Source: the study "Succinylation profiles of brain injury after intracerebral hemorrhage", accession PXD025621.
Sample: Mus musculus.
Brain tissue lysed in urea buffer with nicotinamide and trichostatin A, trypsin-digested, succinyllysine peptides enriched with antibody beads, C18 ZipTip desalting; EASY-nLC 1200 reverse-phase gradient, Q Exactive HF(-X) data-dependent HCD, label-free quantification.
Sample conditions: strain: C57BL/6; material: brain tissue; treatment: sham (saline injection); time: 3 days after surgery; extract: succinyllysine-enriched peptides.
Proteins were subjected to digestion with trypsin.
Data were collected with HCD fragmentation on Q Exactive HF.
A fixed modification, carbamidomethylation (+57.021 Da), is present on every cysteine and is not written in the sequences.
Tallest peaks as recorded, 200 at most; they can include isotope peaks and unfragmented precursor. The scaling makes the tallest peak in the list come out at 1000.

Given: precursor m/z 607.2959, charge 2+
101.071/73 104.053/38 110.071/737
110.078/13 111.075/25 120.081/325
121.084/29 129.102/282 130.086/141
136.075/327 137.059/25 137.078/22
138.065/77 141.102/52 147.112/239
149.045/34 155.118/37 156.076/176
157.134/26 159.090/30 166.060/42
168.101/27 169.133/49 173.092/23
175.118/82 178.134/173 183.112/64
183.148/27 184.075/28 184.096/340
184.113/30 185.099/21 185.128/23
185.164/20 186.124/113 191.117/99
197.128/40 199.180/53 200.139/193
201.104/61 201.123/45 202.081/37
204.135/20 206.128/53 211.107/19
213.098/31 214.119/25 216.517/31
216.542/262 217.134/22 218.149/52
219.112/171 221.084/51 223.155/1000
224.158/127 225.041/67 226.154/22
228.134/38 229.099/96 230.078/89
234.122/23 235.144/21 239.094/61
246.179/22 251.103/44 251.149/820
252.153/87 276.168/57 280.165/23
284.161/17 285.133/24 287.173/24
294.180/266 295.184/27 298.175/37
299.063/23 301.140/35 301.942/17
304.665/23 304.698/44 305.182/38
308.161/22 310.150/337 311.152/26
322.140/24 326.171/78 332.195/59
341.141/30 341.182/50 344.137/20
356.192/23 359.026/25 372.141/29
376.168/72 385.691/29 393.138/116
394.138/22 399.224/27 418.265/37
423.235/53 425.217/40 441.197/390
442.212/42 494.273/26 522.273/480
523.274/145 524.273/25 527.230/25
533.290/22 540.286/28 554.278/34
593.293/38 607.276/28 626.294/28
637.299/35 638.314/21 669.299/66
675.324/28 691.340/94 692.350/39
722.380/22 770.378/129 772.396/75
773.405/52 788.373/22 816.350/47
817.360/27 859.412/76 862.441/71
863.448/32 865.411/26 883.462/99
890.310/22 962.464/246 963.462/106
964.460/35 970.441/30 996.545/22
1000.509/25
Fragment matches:
156.076	y1+ +H
213.098	y2+ +G
310.150	y3+ +P
423.235	y4+ +L
494.273	y5+ +A
722.380	y6+ +K(+100.02)
230.078	b2+ +ND
393.138	b3+ +Y
138.065	y1-H2O+
202.081	a2+
110.071	imm(H)
136.075	imm(Y)
111.075	imm(H) 13C
137.078	imm(Y) 13C
311.152	y3+ 13C
394.138	b3+ 13C
Peptide: NDYVK(+100.02)ALPGH - 70%